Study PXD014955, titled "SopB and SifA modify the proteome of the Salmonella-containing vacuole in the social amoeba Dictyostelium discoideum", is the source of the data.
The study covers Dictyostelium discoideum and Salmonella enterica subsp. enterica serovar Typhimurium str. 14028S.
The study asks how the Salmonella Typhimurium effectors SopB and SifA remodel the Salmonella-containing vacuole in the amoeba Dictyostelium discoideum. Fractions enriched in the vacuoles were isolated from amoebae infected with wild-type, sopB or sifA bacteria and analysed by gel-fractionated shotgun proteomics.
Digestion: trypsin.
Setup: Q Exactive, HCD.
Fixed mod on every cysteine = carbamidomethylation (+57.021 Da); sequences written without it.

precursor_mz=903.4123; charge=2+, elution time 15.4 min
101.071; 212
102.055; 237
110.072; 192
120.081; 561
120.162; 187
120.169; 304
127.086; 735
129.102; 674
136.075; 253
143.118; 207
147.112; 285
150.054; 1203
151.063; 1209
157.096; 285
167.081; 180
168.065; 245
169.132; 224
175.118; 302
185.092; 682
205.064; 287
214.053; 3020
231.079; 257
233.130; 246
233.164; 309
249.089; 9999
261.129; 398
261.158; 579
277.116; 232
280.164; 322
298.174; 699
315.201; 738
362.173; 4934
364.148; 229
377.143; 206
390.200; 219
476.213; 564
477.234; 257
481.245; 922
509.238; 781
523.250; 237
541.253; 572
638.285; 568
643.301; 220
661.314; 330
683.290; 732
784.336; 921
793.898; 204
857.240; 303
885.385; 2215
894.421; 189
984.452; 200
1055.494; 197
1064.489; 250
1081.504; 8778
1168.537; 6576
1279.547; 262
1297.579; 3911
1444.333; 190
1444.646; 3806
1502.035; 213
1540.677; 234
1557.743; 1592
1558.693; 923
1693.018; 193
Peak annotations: 102.06 (imm. E); 120.08 (imm. F); 175.12 (y(1)); 185.09 (b(2)-CH4SO); 231.08 (b(2)-H2O); 233.16 (internal IF-CO); 249.09 (b(2)); 261.16 (internal IF); 277.12 (internal FE); 298.17 (b(3)-CH4SO); 362.17 (b(3)); 364.15 (internal FES); 390.20 (internal IFE); 477.23 (internal IFES); 481.25 (a(4)); 509.24 (b(4)); 541.25 (y(9) 2+); 638.29 (b(5)); 661.31 (b(6)-CH4SO); 683.29 (y(5)); 784.34 (y(6)); 885.39 (y(7)); 984.45 (y(8)); 1081.50 (y(9)); 1168.54 (y(10)); 1297.58 (y(11)); 1444.65 (y(12)); 1557.74 (y(13))
Plausible peptides:
#1 TM[Oxidation]IFESPVTTCSFNR | 0.99
PTMs: oxidation on M2 | Molecular formula: C77H120N20O26S2 | Calculated monoisotopic mass: 1804.8124 Da | Precursor error: -1.3 ppm | Matched intensity: 76% | Protein match: WD40 repeat-containing protein (DDB_G0293070, Q54CB5) | Location: 2182-2196 | Precursor neutral mass: 1804.810 Da | Order not shown by the fragments: T1-M2, C11-N14